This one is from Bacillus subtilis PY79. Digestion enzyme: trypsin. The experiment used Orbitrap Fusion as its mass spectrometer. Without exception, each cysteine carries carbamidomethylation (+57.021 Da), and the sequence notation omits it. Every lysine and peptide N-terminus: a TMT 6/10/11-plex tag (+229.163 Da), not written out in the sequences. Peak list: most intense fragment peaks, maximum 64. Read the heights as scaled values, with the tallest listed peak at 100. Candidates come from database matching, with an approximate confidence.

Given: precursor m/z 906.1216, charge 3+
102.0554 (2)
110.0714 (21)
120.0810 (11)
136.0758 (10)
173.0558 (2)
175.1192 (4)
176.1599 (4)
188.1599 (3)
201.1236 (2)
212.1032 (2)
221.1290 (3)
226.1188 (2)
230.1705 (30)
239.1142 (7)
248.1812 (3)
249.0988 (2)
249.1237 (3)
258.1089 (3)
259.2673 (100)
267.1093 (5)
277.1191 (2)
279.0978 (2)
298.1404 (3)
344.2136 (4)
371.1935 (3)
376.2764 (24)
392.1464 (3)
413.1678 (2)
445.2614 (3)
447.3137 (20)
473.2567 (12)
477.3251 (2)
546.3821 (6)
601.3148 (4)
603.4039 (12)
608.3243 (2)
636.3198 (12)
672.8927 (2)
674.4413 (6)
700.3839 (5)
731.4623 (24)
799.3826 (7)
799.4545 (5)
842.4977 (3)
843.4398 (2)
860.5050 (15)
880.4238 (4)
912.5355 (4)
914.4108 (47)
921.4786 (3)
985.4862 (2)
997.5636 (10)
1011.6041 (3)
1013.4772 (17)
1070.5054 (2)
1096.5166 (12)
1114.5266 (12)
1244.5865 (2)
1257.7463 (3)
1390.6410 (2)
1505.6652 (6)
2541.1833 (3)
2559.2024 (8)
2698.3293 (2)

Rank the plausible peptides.
NEYYDVTFEDLTHEGAGVAK, almost certain

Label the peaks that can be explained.
E immonium = 102.0554, H immonium = 110.0714, F immonium = 120.0810, Y immonium = 136.0758, internal-VT = 201.1236, internal-TF-CO = 221.1290, tag ion = 230.1705, internal-TH = 239.1142, internal-HE-H2O = 249.0988, internal-TF = 249.1237, internal-EGA = 258.1089, internal-HE = 267.1093, internal-FE = 277.1191, internal-YD = 279.0978, b1 = 344.2136, y1 = 376.2764, internal-FED = 392.1464, a2 = 445.2614, y2 = 447.3137, b2 = 473.2567, y3 = 546.3821, y4 = 603.4039, a3 = 608.3243, b3 = 636.3198, y5 = 674.4413, y6 = 731.4623, b4 = 799.3826, y7-H2O = 842.4977, y14-H2O 2+ = 843.4398, y7 = 860.5050, b5 = 914.4108, a6 = 985.4862, y8 = 997.5636, b6 = 1013.4772, b7-H2O = 1096.5166, b7 = 1114.5266, b9 = 1390.6410, b10 = 1505.6652

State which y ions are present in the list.
y1, y2, y3, y4, y5, y6, y7 and y8.

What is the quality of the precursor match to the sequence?
Since the calculated m/z is 906.1217, the error works out to -0.1 ppm.

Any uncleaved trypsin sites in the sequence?
No.

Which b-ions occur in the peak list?
b1, b2, b3, b4, b5, b6, b7, b9 and b10.